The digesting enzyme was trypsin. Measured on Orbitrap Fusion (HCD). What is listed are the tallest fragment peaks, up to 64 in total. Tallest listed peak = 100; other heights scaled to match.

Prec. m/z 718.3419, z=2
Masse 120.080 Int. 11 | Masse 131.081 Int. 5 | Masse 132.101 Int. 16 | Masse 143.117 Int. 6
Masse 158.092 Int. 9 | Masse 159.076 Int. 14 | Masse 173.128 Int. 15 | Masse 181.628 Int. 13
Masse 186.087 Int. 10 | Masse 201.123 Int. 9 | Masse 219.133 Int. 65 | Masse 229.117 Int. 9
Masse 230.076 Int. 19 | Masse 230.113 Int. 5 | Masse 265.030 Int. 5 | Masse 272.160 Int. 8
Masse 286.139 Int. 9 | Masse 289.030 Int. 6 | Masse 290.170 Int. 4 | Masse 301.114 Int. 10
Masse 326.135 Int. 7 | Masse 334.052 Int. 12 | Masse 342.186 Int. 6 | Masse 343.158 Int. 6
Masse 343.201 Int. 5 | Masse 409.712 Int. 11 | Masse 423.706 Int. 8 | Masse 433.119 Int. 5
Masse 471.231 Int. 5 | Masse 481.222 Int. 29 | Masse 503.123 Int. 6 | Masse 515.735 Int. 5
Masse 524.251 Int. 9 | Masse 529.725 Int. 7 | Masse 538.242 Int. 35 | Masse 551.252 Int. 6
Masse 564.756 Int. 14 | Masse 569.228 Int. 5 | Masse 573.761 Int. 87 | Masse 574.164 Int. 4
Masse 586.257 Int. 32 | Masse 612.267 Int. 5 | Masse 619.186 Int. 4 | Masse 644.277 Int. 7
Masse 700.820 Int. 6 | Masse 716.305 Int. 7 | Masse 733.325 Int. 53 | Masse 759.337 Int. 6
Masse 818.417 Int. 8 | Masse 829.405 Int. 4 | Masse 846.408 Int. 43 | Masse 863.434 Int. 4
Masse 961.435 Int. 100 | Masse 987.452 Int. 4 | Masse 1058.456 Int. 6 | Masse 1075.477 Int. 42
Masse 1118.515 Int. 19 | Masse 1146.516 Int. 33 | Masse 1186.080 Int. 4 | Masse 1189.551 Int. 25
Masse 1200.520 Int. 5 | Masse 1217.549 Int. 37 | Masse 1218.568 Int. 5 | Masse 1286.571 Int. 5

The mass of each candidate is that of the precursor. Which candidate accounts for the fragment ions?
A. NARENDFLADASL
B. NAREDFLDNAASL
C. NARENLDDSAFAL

B, which is NAREDFLDNAASL. Matched fragment ions of the b and y series: 9 for A, 17 for B and 4 for C.

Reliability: 0.99
Ions assigned: 120.080 = imm(F) | 131.081 = internal AS-CO | 132.101 = y(1) | 158.092 = a(2) | 159.076 = internal AS | 186.087 = b(2) | 201.123 = y(2)-H2O | 219.133 = y(2) | 229.117 = internal LD | 230.076 = internal DN | 230.113 = internal AAS | 272.160 = y(3)-H2O | 290.170 = y(3) | 301.114 = internal DNA | 342.186 = b(3) | 343.158 = internal LDN | 423.706 = b(7)^2 | 471.231 = b(4) | 481.222 = b(8)^2 | 529.725 = b(9)-NH3^2 | 538.242 = b(9)^2 | 564.756 = b(10)-H2O^2 | 569.228 = b(5)-NH3 | 573.761 = b(10)^2 | 586.257 = b(5) | 644.277 = b(12)-NH3^2 | 716.305 = b(6)-NH3 | 733.325 = b(6) | 818.417 = a(7) | 846.408 = b(7) | 961.435 = b(8) | 1058.456 = b(9)-NH3 | 1075.477 = b(9) | 1118.515 = a(10) | 1146.516 = b(10) | 1189.551 = a(11) | 1200.520 = b(11)-NH3 | 1217.549 = b(11) | 1286.571 = b(12)-H2O